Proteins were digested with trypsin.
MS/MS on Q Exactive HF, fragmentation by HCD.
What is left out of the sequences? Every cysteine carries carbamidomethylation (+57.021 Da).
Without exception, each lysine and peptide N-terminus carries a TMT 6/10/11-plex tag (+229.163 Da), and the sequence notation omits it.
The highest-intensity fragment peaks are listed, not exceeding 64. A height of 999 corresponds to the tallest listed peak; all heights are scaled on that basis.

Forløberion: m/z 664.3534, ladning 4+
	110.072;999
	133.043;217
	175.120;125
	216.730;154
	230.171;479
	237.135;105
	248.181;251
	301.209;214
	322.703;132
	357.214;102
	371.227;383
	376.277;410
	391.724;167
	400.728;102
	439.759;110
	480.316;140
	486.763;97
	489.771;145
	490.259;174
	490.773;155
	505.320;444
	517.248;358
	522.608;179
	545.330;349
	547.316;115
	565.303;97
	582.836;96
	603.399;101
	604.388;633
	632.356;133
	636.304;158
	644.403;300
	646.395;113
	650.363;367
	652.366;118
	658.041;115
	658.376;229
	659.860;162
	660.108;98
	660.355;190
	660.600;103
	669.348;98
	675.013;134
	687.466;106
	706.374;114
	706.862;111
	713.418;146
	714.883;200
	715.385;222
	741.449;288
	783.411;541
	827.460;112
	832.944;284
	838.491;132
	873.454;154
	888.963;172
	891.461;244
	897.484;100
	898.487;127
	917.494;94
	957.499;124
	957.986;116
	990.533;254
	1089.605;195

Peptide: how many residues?
Its length is 19 residues.

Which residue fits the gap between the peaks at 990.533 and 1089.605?
The two peaks differ by 99.072; this matches valine (V), residue mass 99.068.

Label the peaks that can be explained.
{"immonium H": 110.072, "immonium C(cam)": 133.043, "whole tag": 230.171, "VH internal": 237.135, "b1": 301.209, "y4++": 371.227, "y1": 376.277, "y5++": 439.759, "y2": 505.320, "y11+++": 522.608, "b3": 545.330, "y7++": 565.303, "y3": 604.388, "b4": 644.403, "y9++": 650.363, "precursor-H2O++++": 659.860, "precursor-NH3++++": 660.108, "precursor-NH3++++ isotope": 660.355, "precursor-NH3++++ 2nd isotope": 660.600, "b10-H2O++": 669.348, "y10-NH3++": 706.374, "b11++": 706.862, "y10++": 714.883, "y10++ isotope": 715.385, "y4": 741.449, "y11++": 783.411, "y12++": 832.944, "b6-H2O": 873.454, "b14++": 888.963, "b6": 891.461, "y14-NH3++": 917.494, "b15++": 957.499, "b7": 990.533, "b8": 1089.605}

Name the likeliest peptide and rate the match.
APFVCSVVHEGLHNHHVEK (90%)

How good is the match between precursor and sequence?
Computed m/z 664.3561, giving -4.1 ppm error.

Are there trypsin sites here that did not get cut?
No.

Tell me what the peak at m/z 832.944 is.
Ion: y12++. m/z: 832.944. Corresponds to the last 12 residues (VHEGLHNHHVEK), charge 2+.

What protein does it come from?
Ig gamma-2B chain C region (Igh-1a, P20761), residues 307 to 325; the same sequence is also encoded elsewhere (other genes: 2).